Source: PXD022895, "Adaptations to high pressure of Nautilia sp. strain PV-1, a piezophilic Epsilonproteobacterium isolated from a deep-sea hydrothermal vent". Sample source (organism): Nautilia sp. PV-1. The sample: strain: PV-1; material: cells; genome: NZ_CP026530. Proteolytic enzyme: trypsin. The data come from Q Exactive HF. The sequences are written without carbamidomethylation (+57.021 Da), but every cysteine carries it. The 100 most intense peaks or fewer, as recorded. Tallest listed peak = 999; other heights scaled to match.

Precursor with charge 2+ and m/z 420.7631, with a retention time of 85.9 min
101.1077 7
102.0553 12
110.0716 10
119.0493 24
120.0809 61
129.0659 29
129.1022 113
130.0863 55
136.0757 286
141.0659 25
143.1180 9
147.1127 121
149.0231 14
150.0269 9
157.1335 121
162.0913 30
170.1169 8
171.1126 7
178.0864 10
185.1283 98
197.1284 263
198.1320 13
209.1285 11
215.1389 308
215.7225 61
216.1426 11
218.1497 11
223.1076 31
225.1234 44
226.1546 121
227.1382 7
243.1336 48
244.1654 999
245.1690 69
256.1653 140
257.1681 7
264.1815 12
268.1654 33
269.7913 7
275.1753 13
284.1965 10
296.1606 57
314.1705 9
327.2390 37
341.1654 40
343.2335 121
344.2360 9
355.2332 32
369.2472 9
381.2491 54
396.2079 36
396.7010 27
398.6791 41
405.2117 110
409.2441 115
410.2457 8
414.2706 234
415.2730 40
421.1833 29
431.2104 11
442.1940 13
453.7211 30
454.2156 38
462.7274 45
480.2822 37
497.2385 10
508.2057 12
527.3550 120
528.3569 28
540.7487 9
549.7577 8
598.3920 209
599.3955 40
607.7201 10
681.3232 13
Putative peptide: ELALAVPK (99%)
Monoisotopic mass: 839.5117 Da
Share of listed intensity explained: 76%
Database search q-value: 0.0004
Observed mass: 839.512 Da
Residues whose order the peaks leave open: E1-L2
Fragment ions: 101.1077 [imm(K)], 102.0553 [a1], 129.1022 [y1-H2O], 130.0863 [y1-NH3], 143.1180 [internal-AV-CO], 147.1127 [y1], 157.1335 [internal-LA-CO], 171.1126 [internal-AV], 185.1283 [internal-LA], 197.1284 [internal-VP], 198.1320 [internal-VP iso1], 215.1389 [a2], 216.1426 [a2 iso1], 225.1234 [b2-H2O], 226.1546 [y2-H2O], 227.1382 [y2-NH3], 243.1336 [b2], 244.1654 [y2], 245.1690 [y2 iso1], 256.1653 [internal-ALA], 257.1681 [internal-ALA iso1], 264.1815 [y5^2+], 268.1654 [internal-AVP], 284.1965 [internal-LAV], 296.1606 [b3-H2O], 314.1705 [b3], 343.2335 [y3], 344.2360 [y3 iso1], 355.2332 [internal-ALAV], 369.2472 [internal-LALA], 381.2491 [internal-LAVP], 409.2441 [b4-H2O], 410.2457 [b4-H2O iso1], 414.2706 [y4], 415.2730 [y4 iso1], 480.2822 [b5-H2O], 527.3550 [y5], 528.3569 [y5 iso1], 598.3920 [y6], 599.3955 [y6 iso1]